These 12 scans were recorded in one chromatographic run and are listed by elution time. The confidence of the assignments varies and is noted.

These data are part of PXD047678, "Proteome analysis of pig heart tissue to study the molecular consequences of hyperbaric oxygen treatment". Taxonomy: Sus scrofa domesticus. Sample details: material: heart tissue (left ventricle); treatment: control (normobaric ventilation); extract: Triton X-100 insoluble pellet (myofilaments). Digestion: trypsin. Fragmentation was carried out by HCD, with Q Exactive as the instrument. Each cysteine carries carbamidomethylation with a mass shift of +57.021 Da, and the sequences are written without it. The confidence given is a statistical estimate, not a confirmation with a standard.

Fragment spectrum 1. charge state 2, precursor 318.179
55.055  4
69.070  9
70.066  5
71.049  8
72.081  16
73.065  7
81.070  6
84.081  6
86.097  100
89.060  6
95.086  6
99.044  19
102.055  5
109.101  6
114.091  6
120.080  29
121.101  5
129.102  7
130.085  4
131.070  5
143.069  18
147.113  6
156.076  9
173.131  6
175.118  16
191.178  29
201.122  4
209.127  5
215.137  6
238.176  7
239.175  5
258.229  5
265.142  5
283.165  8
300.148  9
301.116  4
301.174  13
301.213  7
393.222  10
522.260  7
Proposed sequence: LGGGGFK, probability 0.90
Calculated monoisotopic mass: 634.3439 Da; Neutral mass: 634.343 Da; Order taken from the database: G2-F6
Marked peaks: y1 = 147.113, y6 = 522.260, y1-H2O = 129.102, y1-NH3 = 130.085, Imm-K-NH3 = 84.081, Imm-L/I = 86.097, Imm-F = 120.080

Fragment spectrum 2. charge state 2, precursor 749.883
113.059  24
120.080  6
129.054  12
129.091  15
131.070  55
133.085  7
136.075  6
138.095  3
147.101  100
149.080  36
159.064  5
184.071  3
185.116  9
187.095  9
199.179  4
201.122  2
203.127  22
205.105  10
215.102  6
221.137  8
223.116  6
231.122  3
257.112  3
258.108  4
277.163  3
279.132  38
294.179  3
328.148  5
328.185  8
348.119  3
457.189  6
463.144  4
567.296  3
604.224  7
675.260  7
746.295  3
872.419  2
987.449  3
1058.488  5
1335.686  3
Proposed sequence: VDIIADAAYCIFK, probability 0.90
Calculated monoisotopic mass: 1497.7538 Da; Neutral mass: 1497.751 Da; Order taken from the database: V1-D2, A7-Y9, C10-I11, F12-K13
Marked peaks: y2 = 294.179, y4 = 567.296, y7 = 872.419, y8 = 987.449, y9 = 1058.488, b2 = 215.102, b3 = 328.185, Imm-F = 120.080, Imm-Y = 136.075

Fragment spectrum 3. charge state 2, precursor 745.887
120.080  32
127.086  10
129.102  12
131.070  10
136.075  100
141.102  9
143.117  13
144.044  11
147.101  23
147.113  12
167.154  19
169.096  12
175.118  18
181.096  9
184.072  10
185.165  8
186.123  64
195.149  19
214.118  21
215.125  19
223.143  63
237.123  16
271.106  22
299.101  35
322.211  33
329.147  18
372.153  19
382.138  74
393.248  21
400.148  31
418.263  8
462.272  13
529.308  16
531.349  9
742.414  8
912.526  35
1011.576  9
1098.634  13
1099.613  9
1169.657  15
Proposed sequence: NVNSDTESILASLK, probability 0.90
Calculated monoisotopic mass: 1489.7624 Da; Neutral mass: 1489.759 Da; Order taken from the database: N1-V2, N3-I9, A11-L13
Marked peaks: y1 = 147.113, y4 = 418.263, y5 = 531.349, b2 = 214.118, y1-H2O = 129.102, a2 = 186.123

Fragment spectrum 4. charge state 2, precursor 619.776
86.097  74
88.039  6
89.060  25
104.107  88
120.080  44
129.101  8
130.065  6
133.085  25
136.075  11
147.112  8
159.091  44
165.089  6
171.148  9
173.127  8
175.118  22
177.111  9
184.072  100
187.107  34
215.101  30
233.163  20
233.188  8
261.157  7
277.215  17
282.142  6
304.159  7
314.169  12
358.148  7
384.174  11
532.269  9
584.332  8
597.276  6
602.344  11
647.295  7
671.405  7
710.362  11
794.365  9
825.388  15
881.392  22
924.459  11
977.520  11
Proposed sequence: NGWSFDVEER, probability 0.99
Calculated monoisotopic mass: 1237.5364 Da; Neutral mass: 1237.537 Da; Order taken from the database: N1-W3, V7-E8
Marked peaks: y1 = 175.118, y2 = 304.159, y4 = 532.269, y5 = 647.295, y6 = 794.365, y7 = 881.392, b3 = 358.148, Imm-D = 88.039, Imm-F = 120.080, Imm-W = 159.091
Probable co-eluting peptide: DVVVDLVCYR/2 at m/z 619.32, with b2 = 215.101, b3 = 314.169, y4 = 597.276, y5 = 710.362, y6 = 825.388, y7 = 924.459

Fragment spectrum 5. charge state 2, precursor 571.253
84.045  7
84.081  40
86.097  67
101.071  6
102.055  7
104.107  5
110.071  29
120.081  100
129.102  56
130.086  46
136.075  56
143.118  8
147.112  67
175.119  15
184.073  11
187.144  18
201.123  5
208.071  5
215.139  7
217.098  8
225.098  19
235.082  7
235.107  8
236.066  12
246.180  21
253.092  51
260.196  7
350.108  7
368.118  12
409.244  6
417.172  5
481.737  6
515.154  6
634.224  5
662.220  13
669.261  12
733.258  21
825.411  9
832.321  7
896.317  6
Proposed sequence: DHDM(+15.99)FAYVK, probability 0.99
Calculated monoisotopic mass: 1140.4910 Da; Neutral mass: 1140.491 Da; Order taken from the database: D1-H2
Marked peaks: y1 = 147.112, y2 = 246.180, y3 = 409.244, b2 = 253.092, b3 = 368.118, b4 = 515.154, b5 = 662.220, b6 = 733.258, b7 = 896.317, y1-H2O = 129.102, y1-NH3 = 130.086, y7-CH4SO = 825.411, b2-H2O = 235.082, b3-H2O = 350.108, b6-CH4SO = 669.261, b7-CH4SO = 832.321, a2 = 225.098, a5 = 634.224, AY internal = 235.107, Imm-K-NH3 = 84.081, Imm-H = 110.071, Imm-F = 120.081, Imm-Y = 136.075

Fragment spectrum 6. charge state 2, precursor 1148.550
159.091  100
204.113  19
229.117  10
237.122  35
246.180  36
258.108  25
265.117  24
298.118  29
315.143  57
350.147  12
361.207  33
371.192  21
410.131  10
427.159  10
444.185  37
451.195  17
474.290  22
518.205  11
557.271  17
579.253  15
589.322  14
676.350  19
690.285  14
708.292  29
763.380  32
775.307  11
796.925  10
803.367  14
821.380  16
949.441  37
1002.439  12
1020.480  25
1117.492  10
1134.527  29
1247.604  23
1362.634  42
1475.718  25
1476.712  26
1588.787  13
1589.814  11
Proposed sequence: TYWQELIDLNAGESSDIDVK, probability 0.99
Calculated monoisotopic mass: 2295.0907 Da; Neutral mass: 2295.085 Da; Order taken from the database: T1-Y2, G12-E13, V19-K20
Marked peaks: y2 = 246.180, y3 = 361.207, y4 = 474.290, y5 = 589.322, y6 = 676.350, y7 = 763.380, y9 = 949.441, y10 = 1020.480, y11 = 1134.527, y12 = 1247.604, y13 = 1362.634, y14 = 1475.718, y15 = 1588.787, b2 = 265.117, b3 = 451.195, b4 = 579.253, b5 = 708.292, b6 = 821.380, y11-NH3 = 1117.492, b5-H2O = 690.285, b6-H2O = 803.367, a2 = 237.122, ID internal = 229.117, QE internal = 258.108, WQ internal = 315.143, YW internal = 350.147, QEL internal = 371.192, WQE internal = 444.185, WQEL internal = 557.271, Imm-W = 159.091, y14 isotope = 1476.712

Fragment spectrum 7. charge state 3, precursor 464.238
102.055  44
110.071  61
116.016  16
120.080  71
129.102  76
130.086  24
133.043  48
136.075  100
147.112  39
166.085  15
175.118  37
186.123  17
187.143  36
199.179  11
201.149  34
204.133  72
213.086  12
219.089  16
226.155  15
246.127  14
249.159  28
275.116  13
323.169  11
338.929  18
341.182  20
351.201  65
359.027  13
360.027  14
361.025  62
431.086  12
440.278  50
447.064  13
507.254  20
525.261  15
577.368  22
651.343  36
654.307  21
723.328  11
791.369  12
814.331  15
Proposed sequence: KPDPSECLLFGK, probability 0.99
Calculated monoisotopic mass: 1389.6962 Da; Neutral mass: 1389.692 Da; Order taken from the database: K1-P2, P4-S5
Marked peaks: y1 = 147.112, y2 = 204.133, y3 = 351.201, y5 = 577.368, b2 = 226.155, b3 = 341.182, b5 = 525.261, b6 = 654.307, b7 = 814.331, y1-H2O = 129.102, y1-NH3 = 130.086, y2-H2O = 186.123, b3-H2O = 323.169, b5-H2O = 507.254, Imm-E = 102.055, Imm-F = 120.080, Imm-C(cam) = 133.043

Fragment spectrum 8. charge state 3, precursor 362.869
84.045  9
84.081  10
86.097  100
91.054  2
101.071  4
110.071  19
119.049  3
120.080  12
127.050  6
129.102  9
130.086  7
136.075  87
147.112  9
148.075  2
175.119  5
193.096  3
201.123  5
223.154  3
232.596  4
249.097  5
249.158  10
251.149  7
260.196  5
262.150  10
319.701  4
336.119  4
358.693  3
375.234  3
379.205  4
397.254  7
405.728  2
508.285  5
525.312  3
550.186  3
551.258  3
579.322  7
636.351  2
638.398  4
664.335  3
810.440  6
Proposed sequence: LYGDLQHLK, probability 0.99
Calculated monoisotopic mass: 1085.5869 Da; Neutral mass: 1085.585 Da; Order taken from the database: L1-Y2, G3-D4
Marked peaks: y1 = 147.112, y2 = 260.196, y3 = 397.254, y4 = 525.312, y5 = 638.398, y5++ = 319.701, y7 = 810.440, y7++ = 405.728, y1-H2O = 129.102, y1-NH3 = 130.086, y4-NH3 = 508.285, a2 = 249.158, HL-CO internal = 223.154, HL internal = 251.149, YGD internal = 336.119, LQH internal = 379.205, Imm-Q-NH3 = 84.045, Imm-K-NH3 = 84.081, Imm-L/I = 86.097, Imm-Q = 101.071, Imm-H = 110.071, Imm-Y = 136.075

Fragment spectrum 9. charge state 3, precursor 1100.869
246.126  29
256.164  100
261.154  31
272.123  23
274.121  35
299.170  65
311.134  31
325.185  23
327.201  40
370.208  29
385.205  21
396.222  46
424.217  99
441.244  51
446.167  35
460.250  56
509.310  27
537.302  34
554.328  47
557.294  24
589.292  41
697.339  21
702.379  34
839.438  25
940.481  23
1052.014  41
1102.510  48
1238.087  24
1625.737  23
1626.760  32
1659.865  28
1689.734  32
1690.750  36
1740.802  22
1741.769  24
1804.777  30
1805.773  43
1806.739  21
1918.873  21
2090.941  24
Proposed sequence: AAIANLCIGDVITAIDGENTSNM(+15.99)THLEAQNK, probability 0.90
Calculated monoisotopic mass: 3299.5762 Da; Neutral mass: 3299.585 Da; Order taken from the database: A1-I3, C7-I15, G17-M23, A28-Q29, N30-K31
Marked peaks: y2 = 261.154, y4 = 460.250, y5 = 589.292, y6 = 702.379, y7 = 839.438, y8 = 940.481, y15 = 1689.734, y16 = 1804.777, b3 = 256.164, b4 = 327.201, b5 = 441.244, b6 = 554.328, y15-CH4SO = 1625.737, b5-NH3 = 424.217, b6-NH3 = 537.302, b7-NH3 = 697.339, LC-CO internal = 246.126, GDV internal = 272.123, LC internal = 274.121, IAN internal = 299.170, AIAN internal = 370.208, IGDV internal = 385.205, CIGD internal = 446.167, y15 isotope = 1690.750, y16 isotope = 1805.773

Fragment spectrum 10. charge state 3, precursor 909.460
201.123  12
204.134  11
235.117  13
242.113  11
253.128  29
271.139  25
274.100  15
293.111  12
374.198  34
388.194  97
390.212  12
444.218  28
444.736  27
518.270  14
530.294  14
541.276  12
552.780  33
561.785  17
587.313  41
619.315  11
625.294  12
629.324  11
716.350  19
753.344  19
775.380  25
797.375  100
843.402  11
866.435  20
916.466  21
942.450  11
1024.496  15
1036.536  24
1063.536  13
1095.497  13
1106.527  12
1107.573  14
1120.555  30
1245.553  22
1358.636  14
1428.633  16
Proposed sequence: LEGSEVQLLEYEASAAGLIQSFSER, probability 0.60 / none of these, probability 0.40
Neutral mass: 2725.358 Da
Marked peaks: y5 = 625.294, y6 = 753.344, y7 = 866.435, y9 = 1036.536, y10 = 1107.573

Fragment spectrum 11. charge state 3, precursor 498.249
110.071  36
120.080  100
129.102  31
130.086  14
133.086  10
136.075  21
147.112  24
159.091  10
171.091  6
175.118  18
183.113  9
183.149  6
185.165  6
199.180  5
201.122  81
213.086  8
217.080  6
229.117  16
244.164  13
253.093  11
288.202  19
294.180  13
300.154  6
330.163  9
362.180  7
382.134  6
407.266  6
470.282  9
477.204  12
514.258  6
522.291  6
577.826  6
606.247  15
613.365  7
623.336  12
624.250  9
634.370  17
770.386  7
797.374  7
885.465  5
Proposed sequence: EIHDEVFTDLFK, probability 0.90
Calculated monoisotopic mass: 1491.7246 Da; Neutral mass: 1491.725 Da; Order taken from the database: E1-F7
Marked peaks: y1 = 147.112, y2 = 294.180, y3 = 407.266, y4 = 522.291, y5 = 623.336, y1-H2O = 129.102, y1-NH3 = 130.086, b3-H2O = 362.180, b4-H2O = 477.204, b5-H2O = 606.247, TDL internal = 330.163, HDE internal = 382.134, Imm-H = 110.071, Imm-F = 120.080

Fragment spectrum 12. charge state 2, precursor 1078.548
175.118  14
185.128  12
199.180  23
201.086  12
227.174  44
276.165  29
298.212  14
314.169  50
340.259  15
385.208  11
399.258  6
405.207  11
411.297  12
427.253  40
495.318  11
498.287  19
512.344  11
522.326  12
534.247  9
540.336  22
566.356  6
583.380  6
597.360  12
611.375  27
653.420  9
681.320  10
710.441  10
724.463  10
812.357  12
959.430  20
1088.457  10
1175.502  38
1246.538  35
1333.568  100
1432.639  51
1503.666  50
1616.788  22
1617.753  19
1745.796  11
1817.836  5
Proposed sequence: LLIAELAVSASEFMFEETR, probability 0.99
Calculated monoisotopic mass: 2155.0871 Da; Neutral mass: 2155.081 Da; Order taken from the database: none
Marked peaks: y1 = 175.118, y2 = 276.165, y3 = 405.207, y4 = 534.247, y5 = 681.320, y6 = 812.357, y7 = 959.430, y8 = 1088.457, y9 = 1175.502, y10 = 1246.538, y11 = 1333.568, y12 = 1432.639, y13 = 1503.666, y15 = 1745.796, b2 = 227.174, b3 = 340.259, b4 = 411.297, b5 = 540.336, b6 = 653.420, b7 = 724.463, b5-H2O = 522.326, a2 = 199.180, a5 = 512.344, IA internal = 185.128, AE internal = 201.086, LIA internal = 298.212, IAE internal = 314.169, AELA internal = 385.208, LIAE internal = 427.253